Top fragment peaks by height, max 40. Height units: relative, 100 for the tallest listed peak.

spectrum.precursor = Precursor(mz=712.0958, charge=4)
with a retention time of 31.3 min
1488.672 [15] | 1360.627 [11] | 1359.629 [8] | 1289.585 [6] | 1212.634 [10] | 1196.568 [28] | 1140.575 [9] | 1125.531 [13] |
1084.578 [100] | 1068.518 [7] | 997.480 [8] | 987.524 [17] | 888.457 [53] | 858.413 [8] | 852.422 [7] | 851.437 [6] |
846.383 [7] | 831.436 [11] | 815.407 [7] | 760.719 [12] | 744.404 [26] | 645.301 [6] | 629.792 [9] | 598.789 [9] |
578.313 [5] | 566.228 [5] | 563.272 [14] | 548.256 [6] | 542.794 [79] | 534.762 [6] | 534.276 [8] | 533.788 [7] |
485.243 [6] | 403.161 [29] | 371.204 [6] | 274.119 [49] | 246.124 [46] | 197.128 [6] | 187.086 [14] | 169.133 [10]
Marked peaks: {"169.13": "internal-PV-CO", "197.13": "internal-PV", "246.12": "a2", "274.12": "b2", "371.20": "y3", "403.16": "b3", "533.79": "y10-H2O^2", "542.79": "y10^2", "566.23": "b4", "578.31": "y11^2", "744.40": "y6", "760.72": "y23^3", "831.44": "y7", "888.46": "y8", "987.52": "y9", "1084.58": "y10", "1140.58": "y23^2", "1212.63": "y12"}
ID: SWQ(+0.98)YPAVGHTVN(+0.98)GYAGAPVGSPIYHSK
Match confidence: 90%
PTMs: deamidation on Q3 and deamidation on N12
Chemical formula: C131H185N33O39
Precursor error: +1.2 ppm
Share of listed intensity explained: 70%
Cleavages seen: 11 of 26
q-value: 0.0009
Source protein: Uncharacterized protein (FEAC_15460, A0A0D8FV03)
Protein positions: 41-67

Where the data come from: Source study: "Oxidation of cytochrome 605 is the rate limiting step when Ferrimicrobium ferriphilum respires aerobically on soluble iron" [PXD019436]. In terms of species, the sample is from Ferrimicrobium acidiphilum DSM 19497. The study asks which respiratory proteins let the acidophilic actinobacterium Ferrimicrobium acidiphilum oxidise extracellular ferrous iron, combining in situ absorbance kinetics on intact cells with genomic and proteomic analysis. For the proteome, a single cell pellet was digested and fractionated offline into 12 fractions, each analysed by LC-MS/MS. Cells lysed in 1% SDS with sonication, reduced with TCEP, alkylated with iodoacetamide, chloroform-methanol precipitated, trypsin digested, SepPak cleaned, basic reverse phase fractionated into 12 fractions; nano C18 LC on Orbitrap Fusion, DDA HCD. Recorded for this sample: strain: DSM 19497; material: cells. Protein digestion was performed with trypsin. The spectra come from Orbitrap Fusion, and fragmentation was by HCD.